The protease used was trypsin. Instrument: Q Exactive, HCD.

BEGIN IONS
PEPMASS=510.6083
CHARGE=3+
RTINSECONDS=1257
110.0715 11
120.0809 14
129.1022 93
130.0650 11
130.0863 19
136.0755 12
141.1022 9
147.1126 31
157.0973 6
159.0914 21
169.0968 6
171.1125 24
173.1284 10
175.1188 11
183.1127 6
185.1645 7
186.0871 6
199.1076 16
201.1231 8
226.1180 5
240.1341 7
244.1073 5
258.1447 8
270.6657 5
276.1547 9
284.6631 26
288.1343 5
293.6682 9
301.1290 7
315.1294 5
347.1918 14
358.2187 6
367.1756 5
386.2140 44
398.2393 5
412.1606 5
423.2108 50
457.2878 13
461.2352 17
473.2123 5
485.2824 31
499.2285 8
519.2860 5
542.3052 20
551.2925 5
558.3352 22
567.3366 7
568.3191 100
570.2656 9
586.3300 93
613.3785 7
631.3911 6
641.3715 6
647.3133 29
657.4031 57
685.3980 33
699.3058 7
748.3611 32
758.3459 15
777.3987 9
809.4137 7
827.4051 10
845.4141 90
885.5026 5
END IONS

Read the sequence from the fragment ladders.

The neutral mass is 1528.803 Da for the 3+ precursor at m/z 510.6083.

y ions: C-terminus first, starting mass water plus a proton (19.018):
y1 147.1126: +128.0948 = K
y2 276.1547: +129.0421 = E
y3 347.1918: +71.0371 = A
y4 461.2352: +114.0434 = N
y5 647.3133: +186.0781 = W
y6 748.3611: +101.0478 = T
y7 845.4141: +97.0530 = P
Difference between MH+ and the last y ion: 684.40 = an unread stretch

Beginning at a proton (1.007), read the b ions from the N-terminus:
b? 386.2140: +385.2067 = an unread stretch
b? 485.2824: +99.0684 = V
b? 586.3300: +101.0476 = T
b? 685.3980: +99.0680 = V

That gives (385.2067 Da)VTVPTWNAEK; these steps do not settle the rest.

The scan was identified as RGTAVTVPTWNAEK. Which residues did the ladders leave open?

Gap 385.2067 -> RGTA (385.207)
The peptide's calculated mass is 1528.800 Da.

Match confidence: 0.99
Fragment assignments: [(147.1126, "y1 +K"), (276.1547, "y2 +E"), (347.1918, "y3 +A"), (461.2352, "y4 +N"), (647.3133, "y5 +W"), (748.3611, "y6 +T"), (845.4141, "y7 +P"), (423.2108, "y7^2+"), (386.2140, "b4"), (485.2824, "b5 +V"), (586.3300, "b6 +T"), (293.6682, "b6^2+"), (685.3980, "b7 +V"), (129.1022, "y1-H2O"), (130.0863, "y1-NH3"), (258.1447, "y2-H2O"), (827.4051, "y7-H2O"), (568.3191, "b6-H2O"), (284.6631, "b6-H2O^2+"), (358.2187, "a4"), (457.2878, "a5"), (558.3352, "a6"), (657.4031, "a7"), (171.1125, "int(AV)"), (173.1284, "int(VT-CO)"), (183.1127, "int(VT-H2O)"), (186.0871, "int(NA)"), (199.1076, "int(PT)"), (201.1231, "int(VT)"), (288.1343, "int(TW)"), (301.1290, "int(WN)"), (315.1294, "int(NAE)"), (473.2123, "int(TWNA)"), (499.2285, "int(PTWN)"), (570.2656, "int(PTWNA)"), (699.3058, "int(PTWNAE)"), (159.0914, "imm(W)")]